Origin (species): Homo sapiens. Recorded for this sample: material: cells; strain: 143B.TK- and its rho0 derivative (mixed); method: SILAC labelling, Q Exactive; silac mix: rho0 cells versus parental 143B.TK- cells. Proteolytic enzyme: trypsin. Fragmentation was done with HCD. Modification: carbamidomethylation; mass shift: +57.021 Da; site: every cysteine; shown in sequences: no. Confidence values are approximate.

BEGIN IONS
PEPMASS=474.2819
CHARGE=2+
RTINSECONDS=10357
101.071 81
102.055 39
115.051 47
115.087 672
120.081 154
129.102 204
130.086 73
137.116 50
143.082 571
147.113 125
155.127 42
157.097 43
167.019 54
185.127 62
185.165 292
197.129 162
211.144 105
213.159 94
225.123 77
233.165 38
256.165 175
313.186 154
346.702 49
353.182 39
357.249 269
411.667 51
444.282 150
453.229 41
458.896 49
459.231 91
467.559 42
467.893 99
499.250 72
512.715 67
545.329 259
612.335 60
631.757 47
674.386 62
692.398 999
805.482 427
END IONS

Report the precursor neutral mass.
946.549 Da, which is the difference m/z − 1.00728 multiplied by 2.

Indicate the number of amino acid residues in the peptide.
The peptide has 8 residues.

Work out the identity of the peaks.
147.113 y1 | 357.249 y3 | 444.282 y4 | 545.329 y5 | 692.398 y6 | 346.702 y6^2 | 805.482 y7 | 143.082 b1 | 256.165 b2 | 129.102 y1-H2O | 130.086 y1-NH3 | 674.386 y6-H2O | 115.087 a1 | 211.144 PI internal | 120.081 F immonium

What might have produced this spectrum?
- [Carbamyl]-VIFTSPIK (confident, 99%)